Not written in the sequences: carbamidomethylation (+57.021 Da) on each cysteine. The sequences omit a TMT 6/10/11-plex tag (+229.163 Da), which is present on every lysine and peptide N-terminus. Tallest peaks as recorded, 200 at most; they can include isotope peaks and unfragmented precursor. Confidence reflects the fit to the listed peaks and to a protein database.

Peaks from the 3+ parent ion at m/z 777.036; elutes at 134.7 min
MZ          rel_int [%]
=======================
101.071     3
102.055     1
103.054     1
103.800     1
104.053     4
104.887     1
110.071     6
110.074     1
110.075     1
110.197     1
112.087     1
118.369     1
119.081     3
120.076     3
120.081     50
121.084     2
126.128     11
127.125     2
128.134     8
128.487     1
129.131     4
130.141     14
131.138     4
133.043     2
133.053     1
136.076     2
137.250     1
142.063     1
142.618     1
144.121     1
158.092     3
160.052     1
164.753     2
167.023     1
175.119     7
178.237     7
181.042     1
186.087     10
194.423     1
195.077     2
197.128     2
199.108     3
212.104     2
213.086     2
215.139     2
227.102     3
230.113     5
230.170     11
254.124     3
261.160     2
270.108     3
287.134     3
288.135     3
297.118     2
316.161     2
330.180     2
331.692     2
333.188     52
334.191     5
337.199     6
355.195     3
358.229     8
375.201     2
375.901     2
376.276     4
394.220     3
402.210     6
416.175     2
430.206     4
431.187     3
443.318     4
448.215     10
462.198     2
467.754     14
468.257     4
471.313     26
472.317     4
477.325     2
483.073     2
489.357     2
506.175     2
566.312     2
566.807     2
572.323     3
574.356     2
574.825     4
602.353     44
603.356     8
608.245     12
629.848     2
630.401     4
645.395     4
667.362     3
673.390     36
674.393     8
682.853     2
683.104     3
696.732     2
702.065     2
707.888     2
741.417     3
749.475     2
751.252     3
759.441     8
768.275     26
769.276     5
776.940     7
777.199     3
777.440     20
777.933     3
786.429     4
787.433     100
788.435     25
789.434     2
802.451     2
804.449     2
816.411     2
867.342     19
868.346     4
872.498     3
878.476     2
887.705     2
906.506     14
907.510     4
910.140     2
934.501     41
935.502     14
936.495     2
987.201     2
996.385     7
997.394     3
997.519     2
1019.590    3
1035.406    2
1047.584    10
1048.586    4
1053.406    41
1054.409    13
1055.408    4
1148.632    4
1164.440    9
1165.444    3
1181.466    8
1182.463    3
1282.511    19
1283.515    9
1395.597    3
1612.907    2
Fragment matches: 175.119 [y1 +R]; 333.188 [y3 +GT]; 448.215 [y4 +N[Deamidated]]; 608.245 [y5 +C]; 768.275 [y6 +C]; 867.342 [y7 +V]; 996.385 [y8 +E]; 1053.406 [y9 +G]; 1181.466 [y10 +Q]; 1282.511 [y11 +T]; 1395.597 [y12 +L]; 358.229 [b2 +GA]; 471.313 [b3 +L]; 602.353 [b4 +M]; 673.390 [b5 +A]; 787.433 [b6 +N]; 934.501 [b7 +F]; 1047.584 [b8 +L]; 1148.632 [b9 +T]; 158.092 [y1-NH3]; 316.161 [y3-NH3]; 430.206 [y4-H2O]; 431.187 [y4-NH3]; 751.252 [y6-NH3]; 1035.406 [y9-H2O]; 1164.440 [y10-NH3]; 443.318 [a3]; 574.356 [a4]; 645.395 [a5]; 759.441 [a6]; 906.506 [a7]; 1019.590 [a8]; 186.087 [int AN]; 197.128 [int LT-H2O]; 212.104 [int TQ-H2O]; 215.139 [int LT]; 230.113 [int TQ]; 261.160 [int FL]; 287.134 [int TQG]; 375.201 [int NFL]; 416.175 [int TQGE]; 101.071 [Q immonium]; 102.055 [E immonium]; 104.053 [M immonium]; 112.087 [R-NH3 immonium]; 120.081 [F immonium]; 133.043 [C(cam) immonium]; 230.170 [cleaved tag]; 126.128 [tag reporter]; 127.125 [tag reporter]; 128.134 [tag reporter]; 129.131 [tag reporter]; 130.141 [tag reporter]; 131.138 [tag reporter]; 121.084 [F immonium M+1]; 334.191 [y3 M+1]; 472.317 [b3 M+1]; 603.356 [b4 M+1]; 674.393 [b5 M+1]; 769.276 [y6 M+1]; 788.435 [b6 M+1]; 789.434 [b6 M+2]; 868.346 [y7 M+1]; 907.510 [a7 M+1]; 935.502 [b7 M+1]; 997.394 [y8 M+1]; 1048.586 [b8 M+1]; 1054.409 [y9 M+1]; 1055.408 [y9 M+2]; 1165.444 [y10-NH3 M+1]; 1182.463 [y10 M+1]; 1283.515 [y11 M+1]
Peptide matches:
#1 GALMANFLTQGEVCCN[Deamidated]GTR: very high
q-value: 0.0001
Neutral mass: 2328.086 Da
Order not fixed by the main ion series: G1-A2, G17-T18

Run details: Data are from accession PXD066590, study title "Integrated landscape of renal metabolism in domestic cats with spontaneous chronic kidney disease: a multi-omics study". Species: Felis catus. Sample details: material: kidney medulla. enzyme=trypsin. Instrument: Orbitrap Fusion Lumos.